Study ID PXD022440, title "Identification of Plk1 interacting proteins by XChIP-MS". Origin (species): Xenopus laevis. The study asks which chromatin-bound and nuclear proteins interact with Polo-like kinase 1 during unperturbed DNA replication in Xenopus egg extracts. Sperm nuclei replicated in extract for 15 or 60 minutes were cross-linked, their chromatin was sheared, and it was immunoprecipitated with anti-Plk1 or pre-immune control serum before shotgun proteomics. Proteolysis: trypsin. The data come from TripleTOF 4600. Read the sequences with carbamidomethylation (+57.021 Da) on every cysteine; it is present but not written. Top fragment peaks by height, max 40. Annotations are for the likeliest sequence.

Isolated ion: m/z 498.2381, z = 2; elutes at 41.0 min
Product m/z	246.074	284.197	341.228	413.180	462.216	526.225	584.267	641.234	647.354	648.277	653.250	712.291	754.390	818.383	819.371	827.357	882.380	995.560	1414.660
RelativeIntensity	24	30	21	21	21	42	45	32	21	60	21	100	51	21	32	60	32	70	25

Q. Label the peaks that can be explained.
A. y5 (641.23), y7 2+ (413.18), y8 (882.38), b3 (284.20), y4-CH4SO (462.22), y6-CH4SO (648.28), y8-CH4SO (818.38)

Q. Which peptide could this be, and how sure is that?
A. LGIADGM(ox)M(ox)R 0.99

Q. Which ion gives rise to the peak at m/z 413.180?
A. The annotation at m/z 413.180 is y7 2+, which stands for the last 7 residues (IADGMMR), charge 2+.